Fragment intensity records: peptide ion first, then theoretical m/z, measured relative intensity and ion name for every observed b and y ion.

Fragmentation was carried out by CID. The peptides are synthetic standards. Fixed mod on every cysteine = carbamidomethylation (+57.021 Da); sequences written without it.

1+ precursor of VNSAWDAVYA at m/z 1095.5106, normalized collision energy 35
558.267 30 b5
673.294 50 b6
724.330 40 y6
744.331 180 b7
843.400 999 b8
882.399 20 y8
1006.463 789 b9

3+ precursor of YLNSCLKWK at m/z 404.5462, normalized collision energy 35
277.155 90 b2
411.221 30 y6++
468.242 999 y7++
524.784 240 y8++

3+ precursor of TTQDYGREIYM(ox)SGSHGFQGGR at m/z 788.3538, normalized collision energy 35
379.688 222 y7++
417.220 55 y4
446.188 111 b4
451.715 55 y9++
495.231 222 y10++
564.289 278 y5
568.749 166 y11++
609.251 166 b5
614.286 55 b10++
621.310 999 y6
650.280 166 y12++
666.273 55 b6
687.803 111 b11++
706.822 222 y13++
731.319 222 b12++
758.369 444 y7
759.830 333 b13++
771.344 389 y14++
822.374 111 b7
845.401 222 y8
849.394 55 y15++
871.876 333 b15++
877.905 278 y16++
900.386 389 b16++
902.423 222 y9
951.417 278 b8
959.437 555 y17++
973.921 166 b17++
989.455 500 y10
1016.950 222 y18++
1037.950 166 b18++
1064.501 278 b9
1066.461 111 b19++
1080.979 278 y19++
1094.971 166 b20++
1136.490 166 y11
1227.564 222 b10
1374.599 55 b11
1605.685 55 b14

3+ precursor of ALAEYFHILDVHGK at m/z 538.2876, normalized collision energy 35
185.128 30 b2
440.262 10 y4
529.787 20 b9++
555.289 10 y5
614.827 60 y10++
668.373 20 y6
679.349 110 y11++
714.867 999 y12++
771.409 20 y13++

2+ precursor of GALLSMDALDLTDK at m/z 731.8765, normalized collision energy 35
242.150 100 b3
262.140 40 y2
355.234 140 b4
363.187 150 y3
442.266 210 b5
476.271 140 y4
573.307 150 b6
591.298 539 y5
611.305 90 y11++
667.847 170 y12++
688.333 90 b7
703.366 20 y13++
704.383 230 y6
759.371 100 b8
775.420 190 y7
872.455 290 b9
890.447 480 y8
987.482 150 b10
1021.487 470 y9
1100.566 210 b11
1108.519 999 y10
1201.613 110 b12
1221.603 220 y11
1316.640 40 b13

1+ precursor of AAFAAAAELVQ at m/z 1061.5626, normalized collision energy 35
503.261 30 b6
574.298 30 b7
703.341 100 b8
816.425 500 b9
915.493 999 b10

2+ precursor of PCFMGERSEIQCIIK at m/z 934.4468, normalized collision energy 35
373.281 91 y3
405.159 117 b3
439.686 52 b7++
483.202 52 b8++
533.312 169 y4
536.200 91 b4
547.723 91 b9++
573.819 52 y9++
593.221 26 b5
604.265 117 b10++
638.340 52 y10++
661.370 130 y5
666.851 52 y11++
668.295 363 b11++
722.264 156 b6
732.371 156 y12++
748.310 999 b12++
774.454 221 y6
804.852 545 b13++
805.905 389 y13++
861.394 402 b14++
878.365 376 b7
885.920 104 y14++
903.497 260 y7
965.397 65 b8
990.529 91 y8
1094.439 363 b9
1146.630 182 y9
1207.523 506 b10
1275.673 26 y10
1332.694 78 y11
1335.582 415 b11
1463.734 39 y12
1495.613 52 b12
1608.697 246 b13
1610.803 104 y13
1721.781 78 b14

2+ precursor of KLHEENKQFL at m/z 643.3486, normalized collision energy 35
242.186 130 b2
279.170 60 y2
319.169 10 b5++
379.245 60 b3
389.708 50 y6++
407.229 20 y3
440.238 100 b7++
454.230 10 y7++
504.267 320 b8++
508.288 90 b4
522.759 350 y8++
535.324 80 y4
577.801 999 b9++
579.301 410 y9++
637.330 20 b5
778.409 90 y6
879.468 220 b7
907.452 90 y7
1007.527 70 b8
1044.511 80 y8
1154.595 20 b9
1157.595 50 y9